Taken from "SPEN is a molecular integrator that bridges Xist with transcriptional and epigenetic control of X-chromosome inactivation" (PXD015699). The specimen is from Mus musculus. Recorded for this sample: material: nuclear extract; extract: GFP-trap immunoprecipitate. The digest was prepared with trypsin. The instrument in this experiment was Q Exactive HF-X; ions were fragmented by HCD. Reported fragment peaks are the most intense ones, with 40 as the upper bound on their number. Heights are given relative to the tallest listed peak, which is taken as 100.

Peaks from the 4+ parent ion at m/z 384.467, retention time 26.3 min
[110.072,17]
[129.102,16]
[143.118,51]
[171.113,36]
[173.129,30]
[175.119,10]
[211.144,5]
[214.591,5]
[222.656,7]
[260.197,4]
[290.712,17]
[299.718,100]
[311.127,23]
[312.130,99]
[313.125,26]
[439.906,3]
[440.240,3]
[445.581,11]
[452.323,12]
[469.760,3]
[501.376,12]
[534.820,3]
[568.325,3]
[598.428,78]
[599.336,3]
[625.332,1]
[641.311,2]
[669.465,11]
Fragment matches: 110.072 immonium H, 173.129 a2, 175.119 y1, 222.656 y3^2, 445.581 y10^3, 469.760 y7-NH3^2, 534.820 y8^2, 599.336 y9^2
Match: SIHEIPREELRR 0.90
Calculated monoisotopic mass: 1533.8376 Da | Share of listed intensity explained: 14% | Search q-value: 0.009 | Source protein: Nuclear receptor corepressor 2 (Ncor2, Q9WU42) | Location: 1394-1405 | Observed mass: 1533.839 Da | Order not fixed by the main ion series: S1-I2, I5-E9, L10-R11